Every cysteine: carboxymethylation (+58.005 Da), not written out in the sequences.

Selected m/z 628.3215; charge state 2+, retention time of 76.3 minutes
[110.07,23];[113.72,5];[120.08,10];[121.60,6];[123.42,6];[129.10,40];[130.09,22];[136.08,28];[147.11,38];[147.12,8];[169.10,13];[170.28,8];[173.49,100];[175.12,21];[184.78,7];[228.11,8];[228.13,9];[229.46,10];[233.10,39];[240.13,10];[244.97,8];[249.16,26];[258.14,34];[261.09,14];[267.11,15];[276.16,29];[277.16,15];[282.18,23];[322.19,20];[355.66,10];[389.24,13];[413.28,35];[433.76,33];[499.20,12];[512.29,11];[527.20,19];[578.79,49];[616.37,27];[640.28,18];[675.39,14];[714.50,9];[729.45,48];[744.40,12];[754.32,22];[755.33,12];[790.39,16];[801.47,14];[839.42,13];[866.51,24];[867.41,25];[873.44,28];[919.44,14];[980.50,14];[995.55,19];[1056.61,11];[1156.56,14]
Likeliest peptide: VCEHLNLLEK
Reliability: 0.99
Formula: C54H90N14O18S
Theoretical neutral mass: 1254.6278 Da
Mass error: +0.5 ppm
Share of listed intensity explained: 52%
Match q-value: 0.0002
Order taken from the database: none
Identified fragments: Imm-H at 110.07 | y1-H2O at 129.10 | y1-NH3 at 130.09 | y1 at 147.11 | internal LN at 228.13 | a2 at 233.10 | y2-H2O at 258.14 | b2 at 261.09 | internal EH at 267.11 | y2 at 276.16 | y3 at 389.24 | y7 2+ at 433.76 | b4 at 527.20 | y9 2+ at 578.79 | y5 at 616.37 | b5 at 640.28 | y6 at 729.45 | b6 at 754.32 | y7 at 866.51 | b7 at 867.41 | b8 at 980.50 | y8 at 995.55 | y9 at 1156.56

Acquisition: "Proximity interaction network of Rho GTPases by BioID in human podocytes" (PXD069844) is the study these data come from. Organism of origin: Homo sapiens. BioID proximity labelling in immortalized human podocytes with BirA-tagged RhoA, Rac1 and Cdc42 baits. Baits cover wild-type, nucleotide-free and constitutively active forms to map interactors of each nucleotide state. The sample: material: immortalized podocytes, streptavidin pulldown; treatment: BioID bait Rac1; genotype: nucleotide-free mutant. Proteolysis was carried out with trypsin. The measurements were made on Orbitrap Fusion.